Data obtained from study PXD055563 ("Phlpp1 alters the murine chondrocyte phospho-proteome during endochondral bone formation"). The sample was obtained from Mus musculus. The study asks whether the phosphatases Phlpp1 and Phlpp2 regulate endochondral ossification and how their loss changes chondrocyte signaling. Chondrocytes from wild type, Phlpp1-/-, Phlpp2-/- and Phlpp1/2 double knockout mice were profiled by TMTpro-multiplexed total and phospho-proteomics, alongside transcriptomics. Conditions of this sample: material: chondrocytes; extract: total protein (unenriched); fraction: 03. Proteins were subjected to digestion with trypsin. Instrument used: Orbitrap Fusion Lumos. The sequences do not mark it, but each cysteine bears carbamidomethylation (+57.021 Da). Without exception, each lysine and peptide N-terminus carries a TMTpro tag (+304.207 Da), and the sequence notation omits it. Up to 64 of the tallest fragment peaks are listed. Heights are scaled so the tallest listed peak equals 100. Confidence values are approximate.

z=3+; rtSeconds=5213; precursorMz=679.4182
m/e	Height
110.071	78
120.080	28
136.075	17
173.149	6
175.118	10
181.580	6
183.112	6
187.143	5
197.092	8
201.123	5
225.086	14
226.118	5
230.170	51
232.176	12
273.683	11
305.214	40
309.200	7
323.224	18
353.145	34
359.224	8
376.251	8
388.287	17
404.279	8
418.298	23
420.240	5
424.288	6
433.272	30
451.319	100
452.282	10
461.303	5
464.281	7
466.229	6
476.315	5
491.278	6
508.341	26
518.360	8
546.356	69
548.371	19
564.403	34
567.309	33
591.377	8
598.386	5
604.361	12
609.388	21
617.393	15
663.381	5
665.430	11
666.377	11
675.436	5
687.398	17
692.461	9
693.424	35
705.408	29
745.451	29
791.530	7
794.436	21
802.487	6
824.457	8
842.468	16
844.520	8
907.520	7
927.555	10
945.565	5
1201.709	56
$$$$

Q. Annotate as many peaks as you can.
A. y1 +K 451.319, y2 +L 564.403, y3 +Q 692.461, b1 +L 418.298, b2 +Q 546.356, b3 +A 617.393, b4 +Q 745.451, b5 +V 844.520, b6 +T 945.565, y3-NH3 675.436, b6-H2O 927.555, a2 518.360, intact tag 305.214

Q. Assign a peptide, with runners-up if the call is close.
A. LQAQVTLTNAQLK
Probability correct: 99%
Close rivals: none